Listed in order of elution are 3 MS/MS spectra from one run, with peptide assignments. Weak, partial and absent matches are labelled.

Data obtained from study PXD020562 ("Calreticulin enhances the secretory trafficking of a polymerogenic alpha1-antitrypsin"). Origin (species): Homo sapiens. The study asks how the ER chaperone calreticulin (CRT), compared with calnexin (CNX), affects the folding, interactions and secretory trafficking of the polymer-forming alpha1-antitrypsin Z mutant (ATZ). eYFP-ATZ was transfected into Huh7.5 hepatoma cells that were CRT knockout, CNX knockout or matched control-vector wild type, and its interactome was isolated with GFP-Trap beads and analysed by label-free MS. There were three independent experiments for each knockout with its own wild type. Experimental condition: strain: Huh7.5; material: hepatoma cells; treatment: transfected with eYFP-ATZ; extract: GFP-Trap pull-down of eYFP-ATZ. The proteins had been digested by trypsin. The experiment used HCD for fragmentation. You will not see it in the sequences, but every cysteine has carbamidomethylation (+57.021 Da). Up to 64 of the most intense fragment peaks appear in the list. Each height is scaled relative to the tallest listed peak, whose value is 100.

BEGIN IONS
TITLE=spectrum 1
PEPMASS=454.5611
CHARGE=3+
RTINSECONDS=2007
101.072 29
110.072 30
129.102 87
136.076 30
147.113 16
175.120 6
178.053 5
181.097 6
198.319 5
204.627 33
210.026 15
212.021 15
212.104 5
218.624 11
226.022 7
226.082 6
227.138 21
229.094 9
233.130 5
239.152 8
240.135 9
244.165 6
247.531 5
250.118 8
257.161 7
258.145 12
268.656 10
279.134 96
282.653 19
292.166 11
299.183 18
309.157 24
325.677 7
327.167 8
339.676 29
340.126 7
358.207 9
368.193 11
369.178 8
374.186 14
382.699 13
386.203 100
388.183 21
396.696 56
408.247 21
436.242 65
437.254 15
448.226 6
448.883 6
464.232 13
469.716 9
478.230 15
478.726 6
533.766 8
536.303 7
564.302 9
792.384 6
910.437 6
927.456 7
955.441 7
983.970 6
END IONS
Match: R[Dimethyl]GGHQNNYKPY (0.85) or none of these (0.15)
PTMs: dimethylation on R1; Formula: C60H88N20O17; Calculated monoisotopic mass: 1360.6636 Da
Assigned peaks: immonium Q (101.072); immonium H (110.072); immonium Y (136.076); b4²⁺ (218.624); internal NN (229.094); y2 (279.134); b5²⁺ (282.653); internal YK (292.166); b3 (299.183); b6²⁺ (339.676); b7-NH3²⁺ (388.183); b7²⁺ (396.696); a4 (408.247); b4 (436.242); p-NH3³⁺ (448.883); b8-NH3²⁺ (469.716); b8²⁺ (478.230); b9-NH3²⁺ (533.766); a5 (536.303); b5 (564.302); b7 (792.384); a8 (927.456); b8 (955.441)

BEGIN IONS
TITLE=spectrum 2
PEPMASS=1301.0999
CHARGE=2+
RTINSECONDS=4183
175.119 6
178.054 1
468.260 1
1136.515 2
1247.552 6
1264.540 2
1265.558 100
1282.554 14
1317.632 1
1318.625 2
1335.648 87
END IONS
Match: unassigned

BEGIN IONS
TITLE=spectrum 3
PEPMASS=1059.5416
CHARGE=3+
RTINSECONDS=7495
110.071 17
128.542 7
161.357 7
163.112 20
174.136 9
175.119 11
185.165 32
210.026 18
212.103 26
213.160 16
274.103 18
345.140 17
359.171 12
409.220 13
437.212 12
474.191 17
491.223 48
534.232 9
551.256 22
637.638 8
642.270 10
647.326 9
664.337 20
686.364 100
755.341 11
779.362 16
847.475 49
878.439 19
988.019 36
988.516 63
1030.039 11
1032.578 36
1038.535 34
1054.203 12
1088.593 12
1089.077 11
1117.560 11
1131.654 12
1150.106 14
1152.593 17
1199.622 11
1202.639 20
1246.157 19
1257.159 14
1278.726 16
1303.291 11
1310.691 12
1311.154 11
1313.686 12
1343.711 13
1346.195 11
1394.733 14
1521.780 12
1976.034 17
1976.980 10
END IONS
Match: IVSGEAESVEVTPEN[Deamidated]LQDFVGKPVFTVER (0.50) or IVSGEAESVEVTPENLQ[Deamidated]DFVGKPVFTVER (0.10) or none of these (0.40)
Same sequence; the site is what is uncertain.
Assigned peaks (top candidate): y1 (175.119); a2 (185.165); b2 (213.160); internal SGE (274.103); internal SGEA (345.140); y7 (847.475); y17²⁺ (988.516); y18-H2O²⁺ (1030.039); y9 (1032.578); y19²⁺ (1088.593); y10 (1131.654); y21²⁺ (1202.639); y22²⁺ (1246.157); y11 (1278.726); y23²⁺ (1310.691); y24²⁺ (1346.195); y13 (1521.780); y17 (1976.034)